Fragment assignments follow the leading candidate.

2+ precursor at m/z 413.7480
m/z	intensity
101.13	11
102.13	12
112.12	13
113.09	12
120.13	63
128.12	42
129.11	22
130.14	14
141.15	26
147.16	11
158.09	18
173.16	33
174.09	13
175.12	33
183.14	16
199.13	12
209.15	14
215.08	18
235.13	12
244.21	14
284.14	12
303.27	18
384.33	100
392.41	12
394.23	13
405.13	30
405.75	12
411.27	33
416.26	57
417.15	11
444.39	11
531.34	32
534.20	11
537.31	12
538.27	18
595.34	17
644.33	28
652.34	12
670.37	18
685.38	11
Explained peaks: {"158.09": "y1-NH3", "175.12": "y1", "183.14": "b1", "215.08": "y2-NH3", "303.27": "y3", "394.23": "b3-NH3", "411.27": "b3", "416.26": "y4", "417.15": "y4 M+1", "531.34": "y5", "595.34": "b5", "644.33": "y6", "652.34": "b6"}
Putative peptide: [Delta:H(2)C(2)]-RLDIAGR, 0.40; [Delta:H(2)C(2)]-RLDLAGR, 0.40; [Delta:H(2)C(2)]-RIDIAGR, 0.10
Observed mass: 825.481 Da

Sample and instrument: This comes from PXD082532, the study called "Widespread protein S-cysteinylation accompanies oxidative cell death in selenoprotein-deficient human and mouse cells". Organisms in this study: Homo sapiens and Mus musculus. In situ TCA precipitation, lysis with NEM thiol blocking, acetone re-precipitation, in-gel trypsin digestion; C18 nanoLC 130-min gradient, Orbitrap Fusion Lumos with FAIMS (-40/-55/-70 V), DDA with HCD and ion-trap MS2. Recorded for this sample: extract: in-gel tryptic digest. The peptides result from digestion with trypsin. Fragmentation: HCD; instrument: Orbitrap Fusion Lumos. MS2 resolution: low (0.5 m/z tolerance).